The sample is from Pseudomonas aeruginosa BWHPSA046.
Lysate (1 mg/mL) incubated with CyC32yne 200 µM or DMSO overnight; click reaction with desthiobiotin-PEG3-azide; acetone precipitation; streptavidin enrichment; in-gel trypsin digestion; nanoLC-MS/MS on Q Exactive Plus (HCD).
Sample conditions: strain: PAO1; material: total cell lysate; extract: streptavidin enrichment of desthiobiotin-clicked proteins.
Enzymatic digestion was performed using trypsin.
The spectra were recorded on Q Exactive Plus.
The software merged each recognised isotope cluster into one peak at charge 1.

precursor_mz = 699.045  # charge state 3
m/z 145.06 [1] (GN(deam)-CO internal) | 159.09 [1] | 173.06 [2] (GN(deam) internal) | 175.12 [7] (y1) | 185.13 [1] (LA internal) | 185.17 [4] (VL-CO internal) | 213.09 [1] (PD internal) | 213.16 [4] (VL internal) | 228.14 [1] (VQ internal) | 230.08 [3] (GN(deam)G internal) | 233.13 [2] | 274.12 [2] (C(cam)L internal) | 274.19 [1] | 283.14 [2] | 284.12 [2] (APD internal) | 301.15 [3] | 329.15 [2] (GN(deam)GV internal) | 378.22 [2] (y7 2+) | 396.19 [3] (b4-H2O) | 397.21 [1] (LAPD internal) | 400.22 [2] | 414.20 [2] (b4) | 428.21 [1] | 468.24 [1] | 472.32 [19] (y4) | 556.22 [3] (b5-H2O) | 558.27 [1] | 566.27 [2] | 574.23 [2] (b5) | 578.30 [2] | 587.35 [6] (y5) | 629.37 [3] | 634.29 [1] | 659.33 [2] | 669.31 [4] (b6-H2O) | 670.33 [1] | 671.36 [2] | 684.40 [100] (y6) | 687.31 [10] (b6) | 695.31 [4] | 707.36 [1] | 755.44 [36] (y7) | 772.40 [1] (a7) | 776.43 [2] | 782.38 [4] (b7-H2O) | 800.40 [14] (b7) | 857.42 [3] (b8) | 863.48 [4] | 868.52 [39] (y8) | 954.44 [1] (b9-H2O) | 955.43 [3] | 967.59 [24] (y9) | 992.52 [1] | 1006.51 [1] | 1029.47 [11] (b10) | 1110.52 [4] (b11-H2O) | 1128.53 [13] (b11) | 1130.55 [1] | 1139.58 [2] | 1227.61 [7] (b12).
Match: EGVQC(cam)LIGN(deam)GVVLAPDALLR - 98%
Modifications: carbamidomethylation on C5 and deamidation on N9
Elemental formula: C91H155N25O29S
Calculated mass: 2094.1143 Da
Intensity explained: 88%
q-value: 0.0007
Protein's organism: Pseudomonas aeruginosa
Stretches of unproven order: E1-Q4, N9-G10, A17-L19